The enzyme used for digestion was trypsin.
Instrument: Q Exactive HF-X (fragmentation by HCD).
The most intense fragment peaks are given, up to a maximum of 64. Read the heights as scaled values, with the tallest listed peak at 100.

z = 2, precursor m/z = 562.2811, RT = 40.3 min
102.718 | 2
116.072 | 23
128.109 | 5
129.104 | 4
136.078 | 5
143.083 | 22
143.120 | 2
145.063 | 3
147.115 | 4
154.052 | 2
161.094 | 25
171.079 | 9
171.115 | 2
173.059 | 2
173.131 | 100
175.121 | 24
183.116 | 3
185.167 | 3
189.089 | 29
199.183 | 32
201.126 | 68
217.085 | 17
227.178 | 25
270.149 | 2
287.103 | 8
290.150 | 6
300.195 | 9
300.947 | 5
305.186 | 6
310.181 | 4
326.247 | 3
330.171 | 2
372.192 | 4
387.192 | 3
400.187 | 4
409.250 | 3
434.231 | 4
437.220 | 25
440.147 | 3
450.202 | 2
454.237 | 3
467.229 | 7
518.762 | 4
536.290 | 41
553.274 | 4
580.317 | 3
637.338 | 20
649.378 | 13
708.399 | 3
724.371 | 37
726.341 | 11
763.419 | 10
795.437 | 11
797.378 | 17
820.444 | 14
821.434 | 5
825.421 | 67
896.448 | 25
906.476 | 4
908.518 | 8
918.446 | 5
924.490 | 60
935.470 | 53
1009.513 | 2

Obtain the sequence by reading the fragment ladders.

The precursor's neutral mass is 1122.548 Da, given m/z 562.2811 and charge 2+.

y-ion ladder, read starting at the C-terminus, from H2O plus a proton (19.018):
y1 175.121: +156.103 = R
y2 290.150: +115.029 = D
y3 437.220: +147.070 = F
y4 536.290: +99.070 = V
y5 649.378: +113.088 = L/I
y6 763.419: +114.041 = N
y7 820.444: +57.025 = G
y8 935.470: +115.026 = possibly D
From the last y ion up to MH+: 188.08 = a mass that would fit S + T

These steps get as far as <188.08><115.026>GNLVFDR, leaving the gaps open. L = Leu or Ile.

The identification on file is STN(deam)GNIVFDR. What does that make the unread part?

188.08: ST, 188.080 by calculation
115.026: N(deam), 115.027 by calculation
Total: 1122.531 Da calculated, 1122.548 Da from the precursor.

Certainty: confident, 99%
Identified fragments:
175.121 → y1
290.150 → y2
437.220 → y3
536.290 → y4
649.378 → y5
763.419 → y6
820.444 → y7
935.470 → y8
518.762 → y9++
189.089 → b2
918.446 → y8-NH3
171.079 → b2-H2O
161.094 → a2
553.274 → prec-H2O++
287.103 → int. N(deam)GN
400.187 → int. N(deam)GNI